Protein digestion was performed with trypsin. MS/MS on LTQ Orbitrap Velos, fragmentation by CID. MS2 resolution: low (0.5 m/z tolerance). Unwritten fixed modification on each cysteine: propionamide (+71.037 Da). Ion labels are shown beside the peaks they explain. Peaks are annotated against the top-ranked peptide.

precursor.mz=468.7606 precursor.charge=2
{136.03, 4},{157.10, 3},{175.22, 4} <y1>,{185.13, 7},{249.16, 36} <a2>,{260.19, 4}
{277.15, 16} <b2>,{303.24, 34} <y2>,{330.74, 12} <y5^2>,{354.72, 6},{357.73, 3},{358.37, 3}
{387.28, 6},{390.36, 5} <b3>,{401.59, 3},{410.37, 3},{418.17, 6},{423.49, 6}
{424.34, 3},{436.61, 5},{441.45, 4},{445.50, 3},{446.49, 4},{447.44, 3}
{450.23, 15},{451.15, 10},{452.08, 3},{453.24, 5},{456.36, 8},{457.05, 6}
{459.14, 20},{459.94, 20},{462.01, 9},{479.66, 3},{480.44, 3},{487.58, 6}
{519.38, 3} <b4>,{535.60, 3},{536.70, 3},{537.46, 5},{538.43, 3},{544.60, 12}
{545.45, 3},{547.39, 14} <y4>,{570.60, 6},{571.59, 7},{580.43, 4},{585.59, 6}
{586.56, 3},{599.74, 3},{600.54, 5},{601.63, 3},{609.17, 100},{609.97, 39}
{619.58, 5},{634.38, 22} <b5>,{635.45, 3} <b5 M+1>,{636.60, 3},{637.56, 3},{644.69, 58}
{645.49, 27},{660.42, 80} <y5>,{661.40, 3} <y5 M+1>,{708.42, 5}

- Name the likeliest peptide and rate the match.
  * YILEDKR (0.99)

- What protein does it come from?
  Uncharacterized protein (CD630_27160, Q183F1), residues 167 to 173.

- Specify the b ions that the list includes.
  b2, b3, b4 and b5.

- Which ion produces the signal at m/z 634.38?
  That peak, m/z 634.38, is b5: the first 5 residues (YILED), charge 1+.